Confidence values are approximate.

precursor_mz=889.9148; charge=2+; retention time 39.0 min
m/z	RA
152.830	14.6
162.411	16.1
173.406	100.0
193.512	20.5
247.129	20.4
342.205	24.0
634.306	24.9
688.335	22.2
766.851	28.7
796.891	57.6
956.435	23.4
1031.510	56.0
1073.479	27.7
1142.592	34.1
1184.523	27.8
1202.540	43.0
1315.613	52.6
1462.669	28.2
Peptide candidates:
1. SAGTFLEFDGHQLEVE | 90%
Formula: C79H115N19O28; Bond coverage: 5 of 15; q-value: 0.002; From protein: Aspartate-semialdehyde dehydrogenase (asd, A0A0D8FTG2); Protein positions: 42-57; Organism: Ferrimicrobium acidiphilum
Fragment assignments: 247.129 y2; 688.335 b7-H2O; 766.851 b14++; 1073.479 y9; 1184.523 y10-H2O; 1202.540 y10; 1315.613 y11; 1462.669 y12

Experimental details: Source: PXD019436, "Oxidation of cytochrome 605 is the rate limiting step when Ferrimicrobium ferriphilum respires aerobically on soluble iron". The sample analysed here came from Ferrimicrobium acidiphilum DSM 19497. Enzyme used for proteolysis: trypsin. Peptides were fragmented with HCD and the spectra were recorded on Orbitrap Fusion.